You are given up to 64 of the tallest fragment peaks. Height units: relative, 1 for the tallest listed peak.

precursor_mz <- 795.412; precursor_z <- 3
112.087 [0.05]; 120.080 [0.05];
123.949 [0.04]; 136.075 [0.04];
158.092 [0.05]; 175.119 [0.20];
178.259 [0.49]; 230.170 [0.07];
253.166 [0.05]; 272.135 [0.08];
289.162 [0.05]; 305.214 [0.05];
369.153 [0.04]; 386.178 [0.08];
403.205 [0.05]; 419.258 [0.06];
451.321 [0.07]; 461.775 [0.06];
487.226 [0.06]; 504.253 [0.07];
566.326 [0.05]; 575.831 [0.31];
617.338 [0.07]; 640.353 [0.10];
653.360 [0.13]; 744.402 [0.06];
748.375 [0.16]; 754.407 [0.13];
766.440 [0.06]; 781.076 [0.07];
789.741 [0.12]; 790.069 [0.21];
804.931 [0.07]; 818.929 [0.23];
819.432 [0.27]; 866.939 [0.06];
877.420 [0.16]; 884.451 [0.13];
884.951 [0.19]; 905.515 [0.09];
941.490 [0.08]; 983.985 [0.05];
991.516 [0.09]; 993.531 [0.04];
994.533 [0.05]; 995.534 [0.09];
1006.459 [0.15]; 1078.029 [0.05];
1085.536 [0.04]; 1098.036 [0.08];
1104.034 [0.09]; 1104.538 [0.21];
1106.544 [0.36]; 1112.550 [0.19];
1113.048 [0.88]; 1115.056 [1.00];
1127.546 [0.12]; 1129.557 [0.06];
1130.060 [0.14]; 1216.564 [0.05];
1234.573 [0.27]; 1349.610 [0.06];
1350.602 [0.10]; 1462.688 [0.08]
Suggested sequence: (tmtpro)-NFSLRIDEVEEMLTNNR, 0.99
Mods: a TMTpro tag on the N-terminus | Molecular formula: C95[13C]7H167N27[15N]2O34S | Monoisotopic mass: 2383.2126 Da | Protein: NADH dehydrogenase [ubiquinone] iron-sulfur protein 2, mitochondrial (Ndufs2, Q91WD5) | Protein positions: 250-266 | Species: Mus musculus | Neutral mass: 2383.214 Da | Residues whose order the peaks leave open: none
Interpreted peaks: 575.831 [b7^2] | 819.432 [b11^2+i] | 1234.573 [y10] | 818.929 [b11^2] | 790.069 [p-NH3^3+i] | 175.119 [y1] | 884.951 [b12^2+i] | 748.375 [y6] | 877.420 [y7] | 1006.459 [y8] | 754.407 [b10^2] | 653.360 [b3] | 884.451 [b12^2] | 789.741 [p-NH3^3] | 640.353 [b8^2] | 1350.602 [y11+i] | 991.516 [b14^2] | 905.515 [b5-NH3] | 272.135 [y2-NH3] | 1462.688 [y12] | 386.178 [y3-NH3] | 617.338 [y5] | 504.253 [y4] | 461.775 [b5^2] | 1349.610 [y11] | 487.226 [y4-NH3] | 766.440 [b4] | 419.258 [b1] | 1216.564 [y10-H2O] | 305.214 [intact tag] | 112.087 [R-NH3 immonium] | 120.080 [F immonium] | 403.205 [y3] | 158.092 [y1-NH3] | 566.326 [b2] | 289.162 [y2]

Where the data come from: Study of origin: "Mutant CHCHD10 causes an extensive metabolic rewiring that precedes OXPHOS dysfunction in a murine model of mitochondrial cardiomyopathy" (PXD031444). Origin (species): Mus musculus. The proteins had been digested by trypsin. Note that the data were acquired on Orbitrap Fusion Lumos with HCD fragmentation.